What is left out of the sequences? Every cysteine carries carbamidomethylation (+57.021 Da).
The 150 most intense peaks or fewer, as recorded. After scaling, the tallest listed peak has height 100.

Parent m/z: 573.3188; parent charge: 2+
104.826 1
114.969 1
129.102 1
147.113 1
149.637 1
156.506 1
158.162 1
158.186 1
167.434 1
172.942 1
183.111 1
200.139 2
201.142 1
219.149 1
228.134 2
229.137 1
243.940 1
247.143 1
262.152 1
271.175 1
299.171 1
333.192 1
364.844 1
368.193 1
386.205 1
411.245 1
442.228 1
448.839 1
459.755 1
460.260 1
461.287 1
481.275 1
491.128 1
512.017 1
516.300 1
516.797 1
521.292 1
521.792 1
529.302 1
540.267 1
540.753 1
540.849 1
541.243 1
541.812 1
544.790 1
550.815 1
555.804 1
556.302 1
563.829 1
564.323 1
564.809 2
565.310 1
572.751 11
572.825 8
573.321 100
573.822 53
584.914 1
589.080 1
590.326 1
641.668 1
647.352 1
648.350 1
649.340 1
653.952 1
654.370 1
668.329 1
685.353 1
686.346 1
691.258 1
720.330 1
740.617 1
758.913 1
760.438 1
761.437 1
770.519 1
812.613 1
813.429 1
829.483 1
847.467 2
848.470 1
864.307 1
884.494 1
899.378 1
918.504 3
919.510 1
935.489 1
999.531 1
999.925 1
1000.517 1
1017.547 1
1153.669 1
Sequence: NLASIGEKWK
Est. probability: 99%
PTMs: none | Chemical formula: C52H84N14O15 | Calculated monoisotopic mass: 1144.6241 Da | Mass error: -0.9 ppm | Measured neutral mass: 1144.623 Da
Matched peaks:
147.113  y1
333.192  y2
461.287  y3
590.326  y4
647.352  y5
760.438  y6
847.467  y7
918.504  y8
459.755  y8^2
516.300  y9^2
228.134  b2
299.171  b3
386.205  b4
685.353  b7
999.531  b9
129.102  y1-H2O
368.193  b4-H2O
481.275  b5-H2O
668.329  b7-NH3
200.139  a2
271.175  a3
564.809  parent-NH3^2
573.321  parent^2
201.142  a2 isotope
229.137  b2 isotope
460.260  y8^2 isotope
516.797  y9^2 isotope
565.310  parent-NH3^2 isotope
573.822  parent^2 isotope
648.350  y5 isotope
761.437  y6 isotope
848.470  y7 isotope
919.510  y8 isotope

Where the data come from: Sample conditions: run type: standard. Fragmentation technique: HCD. The peptides are synthetic standards.